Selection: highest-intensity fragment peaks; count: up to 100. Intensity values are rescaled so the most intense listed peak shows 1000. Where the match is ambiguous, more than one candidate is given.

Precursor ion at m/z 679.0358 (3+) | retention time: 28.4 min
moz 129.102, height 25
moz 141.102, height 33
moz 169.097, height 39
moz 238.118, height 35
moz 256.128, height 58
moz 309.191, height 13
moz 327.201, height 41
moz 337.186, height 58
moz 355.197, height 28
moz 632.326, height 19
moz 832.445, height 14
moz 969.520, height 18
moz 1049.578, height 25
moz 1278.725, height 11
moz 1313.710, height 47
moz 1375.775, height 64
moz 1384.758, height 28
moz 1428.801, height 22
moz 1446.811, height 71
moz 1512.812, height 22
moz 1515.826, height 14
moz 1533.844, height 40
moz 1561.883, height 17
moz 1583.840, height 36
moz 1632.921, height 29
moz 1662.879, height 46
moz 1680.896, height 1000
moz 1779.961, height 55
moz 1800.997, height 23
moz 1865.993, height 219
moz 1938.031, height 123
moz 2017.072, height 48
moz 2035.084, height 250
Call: PASVPAQAPKRTQAPTKASE - confident, 99%
PTMs: none | Precursor error: -0.1 ppm | Cleavages seen: 10 of 19 | Protein: Large ribosomal subunit protein eL29 (RPL29, P47914) | Position in protein: 140-159 | Neutral mass: 2034.086 Da
Ions assigned: 141.10: a2+ | 169.10: b2+ | 238.12: b3-H2O+ | 256.13: b3+ | 327.20: a4+ | 337.19: b4-H2O+ | 355.20: b4+ | 632.33: y6+ | 832.45: y16-NH3++ | 969.52: y19++ | 1313.71: y12+ | 1384.76: y13+ | 1512.81: y14+ | 1583.84: y15+ | 1662.88: y16-H2O+ | 1680.90: y16+ | 1779.96: y17+ | 1801.00: b18+ | 1938.03: y19+ | 2035.08: precursor+

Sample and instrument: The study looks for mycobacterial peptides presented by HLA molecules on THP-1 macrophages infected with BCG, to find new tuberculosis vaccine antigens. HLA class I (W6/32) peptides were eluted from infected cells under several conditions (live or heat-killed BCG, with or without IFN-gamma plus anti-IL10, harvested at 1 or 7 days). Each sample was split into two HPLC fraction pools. Experimental condition: organism: Homo sapiens infected with Mycobacterium bovis BCG; strain: THP-1; material: macrophage-like cells (PMA-differentiated); treatment: infection with BCG-GFP; extract: HLA class I-bound peptides (W6/32 immunoprecipitation); fraction: pooled even HPLC fractions. Take into account that no protease digestion was applied to these peptides. Data acquired on Orbitrap Fusion Lumos.